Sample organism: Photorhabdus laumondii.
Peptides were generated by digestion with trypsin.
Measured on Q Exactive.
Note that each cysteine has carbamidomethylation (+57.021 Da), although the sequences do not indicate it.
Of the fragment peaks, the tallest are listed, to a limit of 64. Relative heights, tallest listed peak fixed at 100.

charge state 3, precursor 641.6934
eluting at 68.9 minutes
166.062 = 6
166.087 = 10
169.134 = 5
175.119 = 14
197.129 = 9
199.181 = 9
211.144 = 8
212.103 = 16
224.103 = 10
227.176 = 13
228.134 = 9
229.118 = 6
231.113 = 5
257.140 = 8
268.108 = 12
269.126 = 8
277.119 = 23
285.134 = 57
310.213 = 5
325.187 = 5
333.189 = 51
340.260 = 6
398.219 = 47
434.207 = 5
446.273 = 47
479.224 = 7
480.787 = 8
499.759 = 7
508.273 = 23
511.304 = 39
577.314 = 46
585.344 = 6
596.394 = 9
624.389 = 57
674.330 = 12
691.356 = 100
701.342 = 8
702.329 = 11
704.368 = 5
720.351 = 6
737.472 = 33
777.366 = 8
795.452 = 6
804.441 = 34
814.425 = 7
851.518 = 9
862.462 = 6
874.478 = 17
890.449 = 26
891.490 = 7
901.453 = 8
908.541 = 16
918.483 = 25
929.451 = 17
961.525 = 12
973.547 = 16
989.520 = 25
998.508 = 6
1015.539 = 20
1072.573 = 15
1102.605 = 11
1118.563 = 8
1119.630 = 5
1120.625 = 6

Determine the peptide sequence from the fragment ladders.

The uncharged mass of the precursor at m/z 641.6934 (3+) is 1922.058 Da.

Here is the y series, read from the C-terminus and starting from water plus a proton (19.018):
y1 175.119: +156.101 = R
y3 333.189: +158.070 = possibly A + S, or G + T (order not shown)
y4 446.273: +113.084 = L/I
y5 577.314: +131.041 = M
y6 691.356: +114.042 = N
y7 804.441: +113.085 = L/I
y8 918.483: +114.042 = N
y9 1015.539: +97.056 = P
Intact peptide (MH+) less the final y ion: 907.53 = an unassigned stretch

b series | from N-terminus | start H+ (1.007):
b2 285.134: +284.127 = possibly F + H (order not shown)
b3 398.219: +113.085 = L/I
b4 511.304: +113.085 = L/I
b5 624.389: +113.085 = L/I
b6 737.472: +113.083 = L/I
b7 851.518: +114.046 = N
b8 908.541: +57.023 = G
b10 1119.630: +211.089 = possibly N + P (order not shown)

Sequence with mass gaps: {284.127}LLLLNGPNLNML{158.070}R. Each L may be isoleucine.

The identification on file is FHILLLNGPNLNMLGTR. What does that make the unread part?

284.127 Da is FH, whose residues add up to 284.127.
158.070 Da is GT, whose residues add up to 158.069.
Total: 1922.056 Da calculated, 1922.058 Da from the precursor.

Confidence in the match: 99%
Peak assignments:
175.119	y1
333.189	y3
446.273	y4
577.314	y5
691.356	y6
804.441	y7
918.483	y8
1015.539	y9
508.273	y9++
285.134	b2
398.219	b3
511.304	b4
624.389	b5
737.472	b6
851.518	b7
908.541	b8
1119.630	b10
674.330	y6-NH3
901.453	y8-NH3
998.508	y9-NH3
499.759	y9-NH3++
1102.605	b10-NH3
257.140	a2
596.394	a5
199.181	int. IL-CO
212.103	int. PN
227.176	int. IL
228.134	int. LN
269.126	int. NGP
325.187	int. PNL
340.260	int. ILL
1120.625	b10 isotope
Another precursor seems to contribute: LPVVGLITEWR (2+), giving b2 211.144, b3 310.213, y5 704.368, y7 874.478, y8 973.547